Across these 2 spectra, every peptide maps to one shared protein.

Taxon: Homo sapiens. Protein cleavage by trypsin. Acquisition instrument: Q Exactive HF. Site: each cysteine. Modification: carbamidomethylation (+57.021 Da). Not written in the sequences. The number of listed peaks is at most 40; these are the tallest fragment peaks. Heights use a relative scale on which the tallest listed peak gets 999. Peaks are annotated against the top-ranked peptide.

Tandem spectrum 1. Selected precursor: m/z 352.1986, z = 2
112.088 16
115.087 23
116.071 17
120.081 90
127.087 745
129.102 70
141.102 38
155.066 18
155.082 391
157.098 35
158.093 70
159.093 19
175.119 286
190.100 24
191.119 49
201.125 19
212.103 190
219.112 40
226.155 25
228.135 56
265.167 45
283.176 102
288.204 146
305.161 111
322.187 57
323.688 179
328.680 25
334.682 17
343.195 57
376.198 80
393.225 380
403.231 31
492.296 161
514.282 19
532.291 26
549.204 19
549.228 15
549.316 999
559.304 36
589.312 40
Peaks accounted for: 112.088 imm R-NH3 | 120.081 imm F | 127.087 a2 | 129.102 internal-GV-CO | 155.082 b2 | 157.098 internal-GV | 158.093 y1-NH3 | 175.119 y1 | 191.119 internal-AF-CO | 212.103 b3 | 219.112 internal-AF | 228.135 internal-GVA | 305.161 y2-NH3 | 322.187 y2 | 323.688 y6++ | 343.195 prec-H2O++ | 376.198 y3-NH3 | 393.225 y3 | 492.296 y4 | 532.291 y5-NH3 | 549.316 y5
Proposed sequence: GPGVAFR [very strong]

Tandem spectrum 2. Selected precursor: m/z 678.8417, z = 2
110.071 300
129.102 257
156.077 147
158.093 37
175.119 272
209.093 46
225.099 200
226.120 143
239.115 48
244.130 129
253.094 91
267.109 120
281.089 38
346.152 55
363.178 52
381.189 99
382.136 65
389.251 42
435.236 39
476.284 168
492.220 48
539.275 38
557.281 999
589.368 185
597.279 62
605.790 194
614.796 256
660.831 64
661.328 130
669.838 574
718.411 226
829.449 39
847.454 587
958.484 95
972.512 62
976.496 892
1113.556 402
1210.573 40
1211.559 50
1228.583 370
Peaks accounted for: 110.071 imm H | 158.093 y1-NH3 | 175.119 y1 | 225.099 internal-N[Deamidated]H-CO | 226.120 b2-H2O | 239.115 internal-HE-CO | 244.130 b2 | 253.094 internal-N[Deamidated]H | 267.109 internal-HE | 363.178 b3-H2O | 381.189 b3 | 382.136 internal-N[Deamidated]HE | 389.251 y3 | 476.284 y4 | 492.220 b4-H2O | 557.281 y9++ | 589.368 y5 | 605.790 y10-H2O++ | 614.796 y10++ | 669.838 prec-H2O++ | 718.411 y6 | 829.449 y7-H2O | 847.454 y7 | 958.484 y8-H2O | 976.496 y8 | 1113.556 y9 | 1210.573 y10-H2O | 1211.559 y10-NH3 | 1228.583 y10
Proposed sequence: KN[Deamidated]HEEEISTLR [very strong]

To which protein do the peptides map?
Keratin, type I cytoskeletal 19 (KRT19, P08727).

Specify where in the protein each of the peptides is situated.
GPGVAFR (26-32), KNHEEEISTLR (216-226).

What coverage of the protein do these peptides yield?
18 of 400 amino acid residues (4%).